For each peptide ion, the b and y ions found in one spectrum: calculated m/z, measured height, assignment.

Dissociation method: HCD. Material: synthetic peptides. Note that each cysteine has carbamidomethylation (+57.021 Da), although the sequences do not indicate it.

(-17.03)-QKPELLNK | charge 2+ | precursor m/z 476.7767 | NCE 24
147.113 90 y1
240.134 999 b2
261.156 150 y2
337.187 30 b3
357.213 290 y6++
374.240 110 y3
466.230 60 b4
487.324 110 y4
579.314 80 b5
616.366 40 y5
692.398 70 b6
713.419 689 y6
806.441 30 b7

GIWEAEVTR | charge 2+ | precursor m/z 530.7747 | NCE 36
171.113 70 b2
175.119 150 y1
276.167 90 y2
357.192 40 b3
375.235 200 y3
504.278 250 y4
575.315 999 y5
704.357 819 y6
890.437 629 y7

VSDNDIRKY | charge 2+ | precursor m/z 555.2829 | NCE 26
182.081 599 y1
187.108 200 b2
404.719 200 y6++
462.233 300 y7++
505.749 999 y8++
579.361 200 y4
800.390 100 b7
808.431 100 y6
923.458 300 y7
1010.490 300 y8

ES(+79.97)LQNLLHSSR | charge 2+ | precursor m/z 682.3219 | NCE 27
175.119 130 y1
262.151 190 y2
349.183 689 y3
477.759 150 y8++
486.242 999 y4
534.301 150 y9++
599.326 849 y5
617.801 70 y10++
712.410 370 y6
826.453 659 y7
954.512 320 y8

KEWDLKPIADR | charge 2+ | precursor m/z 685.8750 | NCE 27
175.119 406 y1
258.145 94 b2
361.183 62 y3
444.224 114 b3
464.267 21 y8++
557.306 677 y9++
559.251 281 b4
571.320 999 y5
621.828 489 y10++
672.335 239 b5
699.415 406 y6
800.430 312 b6
812.499 458 y7
927.526 281 y8
1010.567 21 b8
1113.605 427 y9
1196.631 187 b10
1242.648 156 y10

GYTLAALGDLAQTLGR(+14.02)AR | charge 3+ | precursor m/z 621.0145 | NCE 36
175.119 60 y1
221.092 150 b2
246.156 30 y2
322.140 160 b3
443.764 20 y8++
473.294 20 y4
500.307 430 y9++
557.820 60 y10++
586.331 340 y11++
642.873 280 y12++
678.391 619 y13++
687.426 20 y6
713.910 999 y14++
770.452 290 y15++
815.485 20 y7
820.976 290 y16++
886.522 20 y8
1171.654 10 y11

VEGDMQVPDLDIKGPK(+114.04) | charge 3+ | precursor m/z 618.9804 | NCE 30
229.118 320 b2
261.156 180 y1
286.140 50 b3
358.208 170 y2
386.222 20 y6++
401.167 140 b4
415.230 360 y3
442.764 40 y7++
532.207 120 b5
543.325 230 y4
548.803 879 y9++
598.338 80 y10++
656.409 210 y5
660.266 559 b6
759.334 210 b7
771.436 280 y6
878.433 30 y15++
884.520 210 y7
971.414 40 b9
999.547 150 y8
1096.600 999 y9
1195.668 50 y10

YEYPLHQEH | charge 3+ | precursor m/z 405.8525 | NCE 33
156.077 999 y1
275.622 230 y4++
285.119 100 y2
293.113 170 b2
332.164 120 y5++
380.690 699 y6++
413.178 230 y3
462.222 90 y7++
550.237 629 y4
663.321 280 y5
760.374 330 y6